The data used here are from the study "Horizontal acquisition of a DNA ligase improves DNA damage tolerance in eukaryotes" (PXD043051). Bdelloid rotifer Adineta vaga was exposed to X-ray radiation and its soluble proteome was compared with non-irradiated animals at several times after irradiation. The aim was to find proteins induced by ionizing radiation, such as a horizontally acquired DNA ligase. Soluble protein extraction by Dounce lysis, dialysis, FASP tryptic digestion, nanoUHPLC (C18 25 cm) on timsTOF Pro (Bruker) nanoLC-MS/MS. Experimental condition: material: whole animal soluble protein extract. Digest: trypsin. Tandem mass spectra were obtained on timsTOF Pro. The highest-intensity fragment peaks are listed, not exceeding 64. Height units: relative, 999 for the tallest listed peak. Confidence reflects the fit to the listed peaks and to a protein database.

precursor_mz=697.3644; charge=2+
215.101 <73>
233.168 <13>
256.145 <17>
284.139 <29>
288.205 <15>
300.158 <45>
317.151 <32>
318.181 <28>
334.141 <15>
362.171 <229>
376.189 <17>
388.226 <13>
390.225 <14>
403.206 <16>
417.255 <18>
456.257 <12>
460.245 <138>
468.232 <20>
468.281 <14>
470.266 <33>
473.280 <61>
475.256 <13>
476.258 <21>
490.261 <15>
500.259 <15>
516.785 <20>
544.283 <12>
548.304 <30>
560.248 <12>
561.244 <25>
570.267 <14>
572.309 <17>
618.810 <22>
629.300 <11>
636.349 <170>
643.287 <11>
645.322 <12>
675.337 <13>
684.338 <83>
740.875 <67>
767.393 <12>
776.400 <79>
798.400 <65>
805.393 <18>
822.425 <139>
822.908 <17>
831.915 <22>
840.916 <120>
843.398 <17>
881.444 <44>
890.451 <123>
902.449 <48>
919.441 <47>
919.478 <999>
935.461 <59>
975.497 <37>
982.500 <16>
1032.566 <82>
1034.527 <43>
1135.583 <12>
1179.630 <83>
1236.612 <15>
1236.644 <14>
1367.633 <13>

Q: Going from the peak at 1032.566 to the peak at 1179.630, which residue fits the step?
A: A residue mass of 147.068, that of phenylalanine (F), matches the observed gap of 147.064.

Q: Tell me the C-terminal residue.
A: It is arginine (R).

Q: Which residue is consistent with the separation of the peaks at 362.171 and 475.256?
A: Observed difference: 113.085. Matching residue: leucine or isoleucine (L/I). Residue mass: 113.084.

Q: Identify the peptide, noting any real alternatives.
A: DVFLPWYNALR
Confidence: 99%

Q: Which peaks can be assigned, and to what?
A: 215.101 b2, 256.145 internal PW-CO, 284.139 internal PW, 288.205 y2, 362.171 b3, 403.206 y6-NH3^2, 456.257 y4-NH3, 460.245 y7^2, 473.280 y4, 475.256 b4, 516.785 y8^2, 561.244 internal PWYN, 572.309 b5, 636.349 y5, 805.393 y6-NH3, 822.425 y6, 902.449 y7-NH3, 919.478 y7, 1032.566 y8, 1179.630 y9

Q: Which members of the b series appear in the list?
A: b2, b3, b4 and b5.

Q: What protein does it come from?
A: Isoleucine--tRNA ligase, cytoplasmic (EDS130_LOCUS36603, A0A815LMD6, Adineta ricciae), residues 657 to 667 (not unique: other genes encoding it, 14).

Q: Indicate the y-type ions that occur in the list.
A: y2, y4, y5, y6, y7, y8 and y9.

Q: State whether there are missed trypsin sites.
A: None.